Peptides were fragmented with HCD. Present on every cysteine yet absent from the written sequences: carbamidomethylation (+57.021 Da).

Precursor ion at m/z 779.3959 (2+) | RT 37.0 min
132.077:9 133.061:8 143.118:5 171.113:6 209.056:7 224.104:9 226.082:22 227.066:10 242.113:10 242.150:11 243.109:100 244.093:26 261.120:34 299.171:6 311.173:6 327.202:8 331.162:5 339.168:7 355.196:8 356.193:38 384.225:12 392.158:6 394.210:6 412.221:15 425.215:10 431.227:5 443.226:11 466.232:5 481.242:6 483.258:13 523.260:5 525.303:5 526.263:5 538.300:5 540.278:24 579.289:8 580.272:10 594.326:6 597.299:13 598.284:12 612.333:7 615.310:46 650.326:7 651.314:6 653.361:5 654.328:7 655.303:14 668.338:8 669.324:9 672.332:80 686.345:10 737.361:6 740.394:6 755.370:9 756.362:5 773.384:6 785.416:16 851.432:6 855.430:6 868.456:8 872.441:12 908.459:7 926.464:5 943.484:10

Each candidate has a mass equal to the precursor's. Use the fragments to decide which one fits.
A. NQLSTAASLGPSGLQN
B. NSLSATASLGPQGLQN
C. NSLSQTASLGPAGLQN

NQLSTAASLGPSGLQN (A). Count of matched b and y ions: 13 for A, 3 for B and 3 for C.

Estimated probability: 99%
Marked peaks: 133.061 y1, 143.118 LG-CO internal, 171.113 LG internal, 224.104 GPS-H2O internal, 226.082 b2-NH3, 242.113 GPS internal, 242.150 QL internal, 243.109 b2, 244.093 y2-NH3, 261.120 y2, 299.171 GLQ internal, 331.162 STAA internal, 339.168 b3-NH3, 355.196 SLGP internal, 356.193 b3, 425.215 b4-H2O, 431.227 y4, 443.226 b4, 483.258 PSGLQ internal, 526.263 b5-H2O, 597.299 b6-H2O, 598.284 b6-NH3, 615.310 b6, 655.303 y7-NH3, 668.338 b7-H2O, 669.324 b7-NH3, 672.332 y7, 686.345 b7, 755.370 b8-H2O, 773.384 b8, 785.416 y8, 868.456 b9-H2O, 872.441 y9, 926.464 b10-NH3, 943.484 b10